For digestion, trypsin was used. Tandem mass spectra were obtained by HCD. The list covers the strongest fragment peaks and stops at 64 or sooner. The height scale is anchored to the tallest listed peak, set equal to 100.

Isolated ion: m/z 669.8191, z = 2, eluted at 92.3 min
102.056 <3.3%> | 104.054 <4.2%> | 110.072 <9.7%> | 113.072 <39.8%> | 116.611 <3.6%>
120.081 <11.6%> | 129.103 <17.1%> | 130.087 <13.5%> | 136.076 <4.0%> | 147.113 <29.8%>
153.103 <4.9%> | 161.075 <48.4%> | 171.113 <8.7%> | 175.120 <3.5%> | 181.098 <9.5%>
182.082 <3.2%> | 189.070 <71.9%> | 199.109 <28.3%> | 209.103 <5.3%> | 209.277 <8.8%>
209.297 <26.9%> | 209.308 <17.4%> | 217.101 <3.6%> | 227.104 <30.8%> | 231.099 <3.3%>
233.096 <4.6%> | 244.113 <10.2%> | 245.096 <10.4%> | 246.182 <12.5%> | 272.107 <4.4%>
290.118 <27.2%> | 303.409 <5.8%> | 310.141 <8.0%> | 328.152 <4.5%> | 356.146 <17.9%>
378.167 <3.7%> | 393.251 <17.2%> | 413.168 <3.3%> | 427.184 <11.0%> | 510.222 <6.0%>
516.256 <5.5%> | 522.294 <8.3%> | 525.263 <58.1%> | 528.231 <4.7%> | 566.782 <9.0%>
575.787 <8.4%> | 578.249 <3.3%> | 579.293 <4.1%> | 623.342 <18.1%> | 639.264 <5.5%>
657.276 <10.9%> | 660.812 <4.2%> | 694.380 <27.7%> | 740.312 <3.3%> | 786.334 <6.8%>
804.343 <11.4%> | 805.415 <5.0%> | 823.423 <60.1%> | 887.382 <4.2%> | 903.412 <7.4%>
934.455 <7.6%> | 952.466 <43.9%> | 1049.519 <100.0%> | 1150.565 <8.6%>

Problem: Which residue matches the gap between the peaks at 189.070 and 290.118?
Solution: Difference 101.048, in line with threonine (T) (residue mass 101.048).

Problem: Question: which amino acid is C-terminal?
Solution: That is lysine (K).

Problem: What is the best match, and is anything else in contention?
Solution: GMTPEEATEFVK
Confidence: firm, 99%

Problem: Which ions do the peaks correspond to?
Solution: [(147.113, "y1"), (246.182, "y2"), (393.251, "y3"), (522.294, "y4"), (623.342, "y5"), (694.380, "y6"), (823.423, "y7"), (952.466, "y8"), (1049.519, "y9"), (525.263, "y9++"), (1150.565, "y10"), (575.787, "y10++"), (189.070, "b2"), (290.118, "b3"), (129.103, "y1-H2O"), (130.087, "y1-NH3"), (805.415, "y7-H2O"), (934.455, "y8-H2O"), (516.256, "y9-H2O++"), (566.782, "y10-H2O++"), (272.107, "b3-H2O"), (161.075, "a2"), (660.812, "precursor-H2O++"), (171.113, "int(TP-CO)"), (181.098, "int(TP-H2O)"), (199.109, "int(TP)"), (227.104, "int(PE)"), (231.099, "int(TE)"), (233.096, "int(MT)"), (310.141, "int(TPE-H2O)"), (328.152, "int(TPE)"), (356.146, "int(PEE)"), (378.167, "int(TEF)"), (427.184, "int(PEEA)"), (528.231, "int(PEEAT)"), (657.276, "int(PEEATE)"), (102.056, "imm E"), (104.054, "imm M"), (120.081, "imm F")]

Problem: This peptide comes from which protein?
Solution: SD19268p (Dmel\CG8778, A1Z934), residues 108 to 119.